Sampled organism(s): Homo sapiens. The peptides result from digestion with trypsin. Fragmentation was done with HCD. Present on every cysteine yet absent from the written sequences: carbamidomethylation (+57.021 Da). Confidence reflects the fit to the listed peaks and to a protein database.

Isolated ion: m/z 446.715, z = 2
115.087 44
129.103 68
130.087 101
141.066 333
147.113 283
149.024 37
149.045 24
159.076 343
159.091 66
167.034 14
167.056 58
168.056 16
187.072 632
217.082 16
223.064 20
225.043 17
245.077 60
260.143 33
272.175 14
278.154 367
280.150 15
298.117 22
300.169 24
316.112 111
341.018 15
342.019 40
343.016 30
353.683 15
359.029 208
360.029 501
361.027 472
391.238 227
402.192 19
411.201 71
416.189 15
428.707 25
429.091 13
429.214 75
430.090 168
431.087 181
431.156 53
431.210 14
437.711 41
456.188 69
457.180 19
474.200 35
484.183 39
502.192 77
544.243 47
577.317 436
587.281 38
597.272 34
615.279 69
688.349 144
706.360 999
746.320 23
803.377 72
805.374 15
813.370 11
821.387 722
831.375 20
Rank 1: ADEWLMK [0.65]; else AN(deam)EWLMK [0.20]; else something else [0.15]
More than one peptide fits the precursor and some of the fragments.
Matched peaks for the leading candidate:
- 129.103: y1-H2O
- 130.087: y1-NH3
- 147.113: y1
- 159.076: a2
- 159.091: immonium W
- 187.072: b2
- 217.082: int DE-CO
- 245.077: int DE
- 260.143: y2-H2O
- 272.175: int WL-CO
- 278.154: y2
- 300.169: int WL
- 316.112: b3
- 353.683: y5 2+
- 391.238: y3
- 402.192: y6-H2O 2+
- 411.201: y6 2+
- 429.214: int EWL
- 431.156: int DEW
- 431.210: int WLM
- 437.711: precursor-H2O 2+
- 474.200: a4
- 484.183: b4-H2O
- 502.192: b4
- 544.243: int DEWL
- 577.317: y4
- 587.281: a5
- 597.272: b5-H2O
- 615.279: b5
- 688.349: y5-H2O
- 706.360: y5
- 746.320: b6
- 803.377: y6-H2O
- 821.387: y6